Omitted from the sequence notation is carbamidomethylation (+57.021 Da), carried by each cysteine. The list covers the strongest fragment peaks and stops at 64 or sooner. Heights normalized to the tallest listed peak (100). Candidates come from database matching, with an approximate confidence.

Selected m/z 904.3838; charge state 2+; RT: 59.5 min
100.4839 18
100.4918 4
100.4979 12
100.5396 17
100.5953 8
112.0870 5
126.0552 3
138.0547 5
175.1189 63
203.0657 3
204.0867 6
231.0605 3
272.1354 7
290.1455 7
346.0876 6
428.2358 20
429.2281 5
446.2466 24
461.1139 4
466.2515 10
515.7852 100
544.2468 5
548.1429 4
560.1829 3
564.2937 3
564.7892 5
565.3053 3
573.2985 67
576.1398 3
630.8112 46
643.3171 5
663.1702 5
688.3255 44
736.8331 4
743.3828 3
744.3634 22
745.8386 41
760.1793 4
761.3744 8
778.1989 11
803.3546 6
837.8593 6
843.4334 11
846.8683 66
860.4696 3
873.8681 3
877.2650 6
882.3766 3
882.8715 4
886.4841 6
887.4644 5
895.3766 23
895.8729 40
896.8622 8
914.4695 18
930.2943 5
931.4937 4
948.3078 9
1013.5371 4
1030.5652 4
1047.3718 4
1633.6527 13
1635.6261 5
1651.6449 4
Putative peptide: DSDDDDDVAVTVDRDR, very high, 99%
Mods: none; Molecular formula: C69H110N22O35; Monoisotopic mass: 1806.7504 Da; Matched intensity: 84%; Protein: Syntaxin-1A (STX1A, Q16623); Order not fixed by the main ion series: T11-D13
Assignments:
- 515.7852: y9^2
- 573.2985: y10^2
- 846.8683: y15^2
- 175.1189: y1
- 630.8112: y11^2
- 688.3255: y12^2
- 745.8386: y13^2
- 895.8729: p-NH3^2
- 446.2466: y3
- 895.3766: p-H2O^2
- 744.3634: y6-NH3
- 428.2358: y3-H2O
- 914.4695: y8-NH3
- 1633.6527: b15
- 843.4334: y7-NH3
- 778.1989: b7
- 466.2515: y8^2
- 948.3078: b9
- 272.1354: y2-H2O
- 290.1455: y2
- 837.8593: y15-H2O^2
- 877.2650: b8
- 803.3546: y14^2
- 346.0876: internal DDD
- 112.0870: imm R-NH3
- 544.2468: y4-NH3
- 930.2943: b9-H2O
- 663.1702: b6
- 564.7892: y10-NH3^2
- 643.3171: y5-NH3
- 461.1139: internal DDDD
- 548.1429: b5
- 1030.5652: y9
- 1047.3718: b10
- 1013.5371: y9-NH3
- 931.4937: y8
- 736.8331: y13-H2O^2
- 231.0605: internal DD
- 203.0657: b2
- 564.2937: y10-H2O^2
- 743.3828: y6-H2O

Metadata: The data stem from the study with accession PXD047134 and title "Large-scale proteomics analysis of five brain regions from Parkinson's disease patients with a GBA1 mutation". Material from Homo sapiens was analysed. Conditions of this sample: material: brain tissue; clinical group: idiopathic Parkinson's disease. Cleaved with trypsin. The instrument was Q Exactive HF, and the fragmentation method was HCD.